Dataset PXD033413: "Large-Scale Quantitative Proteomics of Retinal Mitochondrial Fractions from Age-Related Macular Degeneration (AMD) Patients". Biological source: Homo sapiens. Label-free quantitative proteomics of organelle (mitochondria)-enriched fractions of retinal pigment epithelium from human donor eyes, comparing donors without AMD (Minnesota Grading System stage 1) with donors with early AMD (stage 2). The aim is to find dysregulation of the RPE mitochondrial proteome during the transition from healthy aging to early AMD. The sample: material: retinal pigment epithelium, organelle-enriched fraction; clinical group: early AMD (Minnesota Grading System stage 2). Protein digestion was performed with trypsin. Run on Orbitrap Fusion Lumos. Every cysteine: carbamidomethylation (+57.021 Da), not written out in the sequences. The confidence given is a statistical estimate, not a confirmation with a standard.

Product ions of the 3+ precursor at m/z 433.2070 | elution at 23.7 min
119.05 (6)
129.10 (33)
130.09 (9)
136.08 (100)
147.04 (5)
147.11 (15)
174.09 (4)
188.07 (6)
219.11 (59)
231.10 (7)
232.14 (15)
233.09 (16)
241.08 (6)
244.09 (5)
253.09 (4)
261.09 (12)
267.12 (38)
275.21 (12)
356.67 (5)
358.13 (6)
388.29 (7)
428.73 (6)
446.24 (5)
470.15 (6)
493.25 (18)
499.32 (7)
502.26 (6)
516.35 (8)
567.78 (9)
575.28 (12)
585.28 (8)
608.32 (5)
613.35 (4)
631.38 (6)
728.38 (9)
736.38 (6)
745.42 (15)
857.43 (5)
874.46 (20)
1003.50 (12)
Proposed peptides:
#1 YMEENDQLKK - very high, 99%
Modifications: none; Molecular formula: C55H88N14O20S; Calculated mass: 1296.6020 Da; Precursor mass error: -2.2 ppm; Backbone bonds with an ion: 9 of 9; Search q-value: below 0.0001; Measured neutral mass: 1296.599 Da; Order not shown by the fragments: none
Interpreted peaks: 147.11 y1, 275.21 y2, 388.29 y3, 516.35 y4, 631.38 y5, 745.42 y6, 874.46 y7, 1003.50 y8, 502.26 y8^2, 567.78 y9^2, 129.10 y1-H2O, 130.09 y1-NH3, 499.32 y4-NH3, 857.43 y7-NH3, 428.73 y7-H2O^2, 493.25 y8-H2O^2, 267.12 a2, 233.09 internal ME-CO, 244.09 internal EN, 261.09 internal ME, 358.13 internal NDQ, 136.08 imm. Y